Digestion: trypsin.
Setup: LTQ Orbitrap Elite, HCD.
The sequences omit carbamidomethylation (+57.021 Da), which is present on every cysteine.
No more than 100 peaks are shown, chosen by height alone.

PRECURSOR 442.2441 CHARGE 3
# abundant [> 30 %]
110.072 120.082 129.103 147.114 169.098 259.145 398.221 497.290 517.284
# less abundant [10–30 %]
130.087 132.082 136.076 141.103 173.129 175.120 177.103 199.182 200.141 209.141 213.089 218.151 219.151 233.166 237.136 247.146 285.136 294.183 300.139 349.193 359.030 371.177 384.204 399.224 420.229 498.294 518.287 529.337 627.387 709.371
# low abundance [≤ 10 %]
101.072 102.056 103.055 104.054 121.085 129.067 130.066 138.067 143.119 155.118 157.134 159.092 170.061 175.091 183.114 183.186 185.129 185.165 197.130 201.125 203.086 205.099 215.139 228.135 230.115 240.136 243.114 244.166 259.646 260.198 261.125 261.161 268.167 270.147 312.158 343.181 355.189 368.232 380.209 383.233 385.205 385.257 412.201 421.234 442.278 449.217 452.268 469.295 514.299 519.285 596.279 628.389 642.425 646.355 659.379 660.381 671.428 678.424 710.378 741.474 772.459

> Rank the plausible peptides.
LFHVPDVPAMAK (99%)

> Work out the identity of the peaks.
104.054 → immonium M
110.072 → immonium H
120.082 → immonium F
121.085 → immonium F 13C
129.103 → y1-18
130.087 → y1-17
141.103 → internal PA-28
147.114 → y1
169.098 → internal PA
175.091 → internal AM-28
197.130 → internal VP
200.141 → y2-18
201.125 → y2-17
203.086 → internal AM
209.141 → internal HV-28
213.089 → internal PD
218.151 → y2
233.166 → a2
237.136 → internal HV
259.145 → y5^2
259.646 → y5^2 13C
261.161 → b2
268.167 → internal VPA
285.136 → internal FH
300.139 → internal PAM
312.158 → internal VPD
349.193 → y3
355.189 → b6^2
371.177 → internal PAMA
380.209 → b3-18
384.204 → internal FHV
385.205 → internal FHV 13C
398.221 → b3
399.224 → b3 13C
420.229 → y4
421.234 → y4 13C
449.217 → internal HVPD
469.295 → a4
497.290 → b4
498.294 → b4 13C
517.284 → y5
518.287 → y5 13C
709.371 → b6
710.378 → b6 13C

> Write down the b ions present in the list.
b2, b3, b4 and b6.

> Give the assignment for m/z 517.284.
The peak at m/z 517.284 comes from y5, that is, the last 5 residues (PAMAK), charge 1+.